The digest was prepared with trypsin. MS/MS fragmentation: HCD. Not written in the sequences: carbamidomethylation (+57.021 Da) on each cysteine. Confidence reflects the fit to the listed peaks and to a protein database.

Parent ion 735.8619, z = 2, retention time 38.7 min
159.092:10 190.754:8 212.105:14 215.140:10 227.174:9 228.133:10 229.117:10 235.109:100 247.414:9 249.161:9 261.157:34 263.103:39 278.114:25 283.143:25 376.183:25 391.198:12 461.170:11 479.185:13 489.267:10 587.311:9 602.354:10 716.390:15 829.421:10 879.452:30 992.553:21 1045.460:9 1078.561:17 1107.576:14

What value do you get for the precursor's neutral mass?
1469.709 Da = 2 × (m/z − 1.00728).

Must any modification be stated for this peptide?
No modification to report.

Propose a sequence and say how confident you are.
DFTDIYNLIDNK
P(correct): 99%
Other contenders: none

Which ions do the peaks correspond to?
{"a2": 235.109, "b2": 263.103, "y2": 261.157, "y7": 879.452, "y3": 376.183, "internal YN": 278.114, "y8": 992.553, "y6": 716.390, "y9": 1107.576, "b4": 479.185, "internal IYN": 391.198, "b4-H2O": 461.170, "internal DI": 229.117, "internal NL": 228.133, "y4": 489.267, "y5": 602.354, "internal LI": 227.174}

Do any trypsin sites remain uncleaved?
None present.

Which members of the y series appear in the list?
y2, y3, y4, y5, y6, y7, y8 and y9.